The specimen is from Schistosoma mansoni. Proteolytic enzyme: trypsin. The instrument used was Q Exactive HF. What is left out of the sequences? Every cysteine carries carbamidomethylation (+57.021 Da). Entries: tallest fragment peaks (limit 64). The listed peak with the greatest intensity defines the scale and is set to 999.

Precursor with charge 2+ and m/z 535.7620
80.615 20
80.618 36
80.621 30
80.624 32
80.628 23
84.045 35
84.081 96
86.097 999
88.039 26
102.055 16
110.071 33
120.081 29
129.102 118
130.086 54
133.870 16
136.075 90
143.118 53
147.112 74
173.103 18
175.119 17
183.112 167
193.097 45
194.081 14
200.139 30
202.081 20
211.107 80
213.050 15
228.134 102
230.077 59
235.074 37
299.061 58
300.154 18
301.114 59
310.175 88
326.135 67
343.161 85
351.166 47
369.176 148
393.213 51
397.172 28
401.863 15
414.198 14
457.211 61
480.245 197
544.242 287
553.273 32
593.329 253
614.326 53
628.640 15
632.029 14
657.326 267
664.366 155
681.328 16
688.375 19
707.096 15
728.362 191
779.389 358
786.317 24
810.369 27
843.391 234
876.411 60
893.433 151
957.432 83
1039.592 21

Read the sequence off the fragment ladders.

The 2+ precursor ion, m/z 535.7620, has neutral mass 1069.509 Da.

Reading from the C-terminal end, the y series starts at water plus a proton (19.018):
y1 147.112: +128.094 = K
y2 310.175: +163.063 = Y
y3 457.211: +147.036 = M(+15.99)
y4 544.242: +87.031 = S
y5 657.326: +113.084 = L/I
y6 728.362: +71.036 = A
y7 843.391: +115.029 = D
y8 957.432: +114.041 = N
Beyond the last y ion, up to the whole peptide (MH+): 113.08 = L/I

b ladder as read from the N-terminus, with a proton (1.007) as the base:
b2 228.134: +227.127 = a mass that would fit A + R, or L/I + N, or Q + V
b3 343.161: +115.027 = D
b4 414.198: +71.037 = A

The peptide LNDALSM[Oxidation]YK is the match, with a theoretical mass of 1069.511 Da. The masses do not tell L from I, so that choice is not read from the ladders.

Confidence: 0.99
Peak identities: {"147.112": "y1+", "310.175": "y2+", "457.211": "y3+", "544.242": "y4+", "657.326": "y5+", "728.362": "y6+", "843.391": "y7+", "957.432": "y8+", "228.134": "b2+", "343.161": "b3+", "414.198": "b4+", "129.102": "y1-H2O+", "130.086": "y1-NH3+", "393.213": "y3-CH4SO+", "480.245": "y4-CH4SO+", "593.329": "y5-CH4SO+", "664.366": "y6-CH4SO+", "779.389": "y7-CH4SO+", "893.433": "y8-CH4SO+", "211.107": "b2-NH3+", "326.135": "b3-NH3+", "397.172": "b4-NH3+", "200.139": "a2+", "202.081": "internal ND-CO", "230.077": "internal ND", "235.074": "internal SM[Oxidation]", "300.154": "internal DAL", "301.114": "internal NDA", "84.081": "immonium K-NH3", "86.097": "immonium L/I", "88.039": "immonium D", "136.075": "immonium Y"}